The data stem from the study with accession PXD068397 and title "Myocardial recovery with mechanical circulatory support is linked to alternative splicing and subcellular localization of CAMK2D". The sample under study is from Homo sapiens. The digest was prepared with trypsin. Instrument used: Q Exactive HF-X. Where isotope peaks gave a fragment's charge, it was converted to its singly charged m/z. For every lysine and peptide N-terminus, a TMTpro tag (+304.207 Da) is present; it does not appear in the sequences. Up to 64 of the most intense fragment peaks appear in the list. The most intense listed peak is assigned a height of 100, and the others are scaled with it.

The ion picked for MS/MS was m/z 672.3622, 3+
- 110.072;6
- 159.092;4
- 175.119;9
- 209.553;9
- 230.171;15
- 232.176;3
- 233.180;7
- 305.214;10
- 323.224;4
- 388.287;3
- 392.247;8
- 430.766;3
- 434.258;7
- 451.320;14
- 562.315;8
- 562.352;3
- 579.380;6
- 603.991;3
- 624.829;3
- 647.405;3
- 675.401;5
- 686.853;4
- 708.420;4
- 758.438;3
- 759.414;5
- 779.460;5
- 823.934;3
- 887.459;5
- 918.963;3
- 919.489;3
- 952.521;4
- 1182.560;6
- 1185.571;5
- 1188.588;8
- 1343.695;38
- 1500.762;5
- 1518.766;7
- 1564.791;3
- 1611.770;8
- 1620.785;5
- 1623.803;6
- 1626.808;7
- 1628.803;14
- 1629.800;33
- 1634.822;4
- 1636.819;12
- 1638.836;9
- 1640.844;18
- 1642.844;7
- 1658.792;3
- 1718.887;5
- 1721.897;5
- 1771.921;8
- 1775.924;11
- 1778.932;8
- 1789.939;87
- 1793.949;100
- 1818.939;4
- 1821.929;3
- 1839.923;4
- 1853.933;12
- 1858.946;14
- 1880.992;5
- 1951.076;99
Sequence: EQLM(+15.99)REEAEQK (90%)
Formula: C72[13C]14H145N19[15N]4O29S
Error: -0.1 ppm
Share of listed intensity explained: 10%
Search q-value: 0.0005
Source protein: Caprin-1 (CAPRIN1, Q14444)
Taxon: Homo sapiens
Precursor neutral mass: 2014.065 Da
Ion assignments: 451.32 = y1, 305.21 = whole tag, 562.32 = b2, 434.26 = b1, 579.38 = y2, 675.40 = b3, 779.46 = y4, 1500.76 = b10-CH4SO, 708.42 = y3, 647.41 = a3, 562.35 = y2-NH3, 758.44 = b4-CH4SO